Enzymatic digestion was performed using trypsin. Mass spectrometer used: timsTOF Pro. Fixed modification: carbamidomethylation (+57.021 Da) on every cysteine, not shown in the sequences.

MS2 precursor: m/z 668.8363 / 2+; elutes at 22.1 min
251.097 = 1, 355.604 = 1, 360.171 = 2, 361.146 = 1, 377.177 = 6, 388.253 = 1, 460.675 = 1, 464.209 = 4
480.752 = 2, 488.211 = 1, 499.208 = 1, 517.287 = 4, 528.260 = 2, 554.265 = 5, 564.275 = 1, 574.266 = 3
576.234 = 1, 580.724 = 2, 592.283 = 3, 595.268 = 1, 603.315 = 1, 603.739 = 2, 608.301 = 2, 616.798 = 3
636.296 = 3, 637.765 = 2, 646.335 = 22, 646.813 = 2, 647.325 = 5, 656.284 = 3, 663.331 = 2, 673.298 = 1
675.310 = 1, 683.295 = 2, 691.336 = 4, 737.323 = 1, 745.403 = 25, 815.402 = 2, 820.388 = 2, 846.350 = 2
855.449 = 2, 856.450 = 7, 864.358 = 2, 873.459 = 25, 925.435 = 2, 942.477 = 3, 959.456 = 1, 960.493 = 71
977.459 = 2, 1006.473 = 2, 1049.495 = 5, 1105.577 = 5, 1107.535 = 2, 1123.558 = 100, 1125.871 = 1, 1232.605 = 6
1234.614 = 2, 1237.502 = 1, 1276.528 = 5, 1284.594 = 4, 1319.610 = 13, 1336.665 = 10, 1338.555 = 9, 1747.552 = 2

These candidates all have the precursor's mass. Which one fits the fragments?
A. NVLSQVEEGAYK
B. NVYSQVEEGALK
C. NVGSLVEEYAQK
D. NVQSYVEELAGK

Answer: B, NVYSQVEEGALK.

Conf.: 99%
Marked peaks:
377.18 → b3
388.25 → y4
464.21 → b4
480.75 → y9^2+
517.29 → y5
574.27 → b5-H2O
646.34 → y6
691.34 → b6
745.40 → y7
820.39 → b7
855.45 → y8-H2O
856.45 → y8-NH3
873.46 → y8
942.48 → y9-H2O
960.49 → y9
1123.56 → y10
1336.67 → parent